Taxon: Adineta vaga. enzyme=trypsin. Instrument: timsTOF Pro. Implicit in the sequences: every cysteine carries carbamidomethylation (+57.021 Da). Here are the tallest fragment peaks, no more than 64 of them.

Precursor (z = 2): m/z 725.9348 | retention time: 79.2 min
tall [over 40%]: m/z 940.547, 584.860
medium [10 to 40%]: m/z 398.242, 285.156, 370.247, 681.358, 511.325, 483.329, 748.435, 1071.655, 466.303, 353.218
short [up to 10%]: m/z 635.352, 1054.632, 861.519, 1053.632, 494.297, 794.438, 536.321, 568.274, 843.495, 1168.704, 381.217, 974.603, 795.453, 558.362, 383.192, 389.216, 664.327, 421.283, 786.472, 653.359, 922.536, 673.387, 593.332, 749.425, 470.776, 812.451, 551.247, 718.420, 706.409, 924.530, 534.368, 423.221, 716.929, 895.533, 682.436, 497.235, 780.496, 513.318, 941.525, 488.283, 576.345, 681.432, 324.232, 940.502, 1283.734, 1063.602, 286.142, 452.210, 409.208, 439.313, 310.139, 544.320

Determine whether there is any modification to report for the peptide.
No modification to report.

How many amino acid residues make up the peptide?
14 amino acid residues.

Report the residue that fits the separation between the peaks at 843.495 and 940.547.
The gap amounts to 97.052; the matching residue is proline (P) at residue mass 97.053.

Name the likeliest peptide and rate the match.
LGNLIPGLDNAILK (prob. 0.99)

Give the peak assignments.
940.547 y9 | 398.242 b4 | 285.156 b3 | 370.247 a4 | 511.325 b5 | 483.329 a5 | 1054.632 y10 13C | 1053.632 y10 | 494.297 b5-NH3 | 568.274 int. PGLDNA | 843.495 y8 | 381.217 b4-NH3 | 558.362 y5 | 383.192 int. PGLD | 786.472 y7 | 922.536 y9-H2O | 673.387 y6 | 470.776 y9++ | 716.929 p-H2O++ | 497.235 int. PGLDN | 286.142 int. GLD

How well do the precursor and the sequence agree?
The calculated value is m/z 725.9350, and the resulting error is -0.3 ppm.